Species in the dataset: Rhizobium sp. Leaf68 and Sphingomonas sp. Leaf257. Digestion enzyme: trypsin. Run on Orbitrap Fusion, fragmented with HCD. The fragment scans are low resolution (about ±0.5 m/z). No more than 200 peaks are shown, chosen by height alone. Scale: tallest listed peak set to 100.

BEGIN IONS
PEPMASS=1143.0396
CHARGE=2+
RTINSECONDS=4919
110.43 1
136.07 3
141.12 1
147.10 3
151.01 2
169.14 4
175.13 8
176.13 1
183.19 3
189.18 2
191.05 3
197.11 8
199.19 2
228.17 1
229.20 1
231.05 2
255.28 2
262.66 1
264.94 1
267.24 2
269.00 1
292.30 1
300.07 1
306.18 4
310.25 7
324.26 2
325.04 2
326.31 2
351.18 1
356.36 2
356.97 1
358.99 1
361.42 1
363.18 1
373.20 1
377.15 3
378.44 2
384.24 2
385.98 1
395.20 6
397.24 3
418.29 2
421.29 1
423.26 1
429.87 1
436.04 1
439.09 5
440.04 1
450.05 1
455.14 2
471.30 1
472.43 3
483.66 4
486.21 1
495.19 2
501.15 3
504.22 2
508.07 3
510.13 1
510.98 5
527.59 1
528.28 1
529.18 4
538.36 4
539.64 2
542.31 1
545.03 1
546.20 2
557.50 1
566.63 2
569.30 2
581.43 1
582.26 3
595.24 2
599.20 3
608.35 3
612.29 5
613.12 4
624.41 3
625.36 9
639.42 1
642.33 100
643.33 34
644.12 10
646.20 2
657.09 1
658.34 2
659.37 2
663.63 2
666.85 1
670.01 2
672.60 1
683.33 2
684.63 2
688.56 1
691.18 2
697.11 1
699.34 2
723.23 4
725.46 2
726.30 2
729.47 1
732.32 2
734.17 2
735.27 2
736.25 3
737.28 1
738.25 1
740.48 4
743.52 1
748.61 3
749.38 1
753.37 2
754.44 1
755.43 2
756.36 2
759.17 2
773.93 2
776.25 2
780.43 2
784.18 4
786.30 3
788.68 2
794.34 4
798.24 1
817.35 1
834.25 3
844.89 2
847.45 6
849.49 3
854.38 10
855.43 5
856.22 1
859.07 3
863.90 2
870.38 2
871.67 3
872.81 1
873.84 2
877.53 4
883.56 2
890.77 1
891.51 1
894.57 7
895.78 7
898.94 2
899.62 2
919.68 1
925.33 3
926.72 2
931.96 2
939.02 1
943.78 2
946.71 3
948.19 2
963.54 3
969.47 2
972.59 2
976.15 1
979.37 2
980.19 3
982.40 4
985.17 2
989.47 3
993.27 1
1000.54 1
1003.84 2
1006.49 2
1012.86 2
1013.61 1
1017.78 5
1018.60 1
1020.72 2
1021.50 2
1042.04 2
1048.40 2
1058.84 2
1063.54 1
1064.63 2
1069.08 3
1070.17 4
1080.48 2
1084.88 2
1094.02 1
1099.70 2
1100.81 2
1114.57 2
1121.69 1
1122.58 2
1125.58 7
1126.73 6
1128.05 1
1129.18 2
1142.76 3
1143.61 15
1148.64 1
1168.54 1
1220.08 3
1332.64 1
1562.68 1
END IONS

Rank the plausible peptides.
VPLIDGQGNFGSMDPDPPAAMR
Probability correct: 0.99
Other possibilities: nothing close

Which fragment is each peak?
169.14 a2, 175.13 y1, 197.11 b2, 306.18 y2, 310.25 b3, 377.15 y3, 538.36 b5, 624.41 y6-H2O, 625.36 y6-NH3, 642.33 y6, 643.33 y6 isotope, 780.43 b8, 854.38 y8, 855.43 y8 isotope, 877.53 b9-NH3, 894.57 b9, 1080.48 b11-H2O

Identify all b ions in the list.
b2, b3, b5, b8 and b9.

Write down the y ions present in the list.
y1, y2, y3, y6 and y8.

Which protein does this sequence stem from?
DNA gyrase subunit A (gyrA, A0ABU5LQP7, Sphingomonas sanguinis), residues 105 to 126; the same sequence is also encoded elsewhere (other genes: 1).

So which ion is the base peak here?
What appears at m/z 642.33 is y6, namely the last 6 residues (PPAAMR), charge 1+.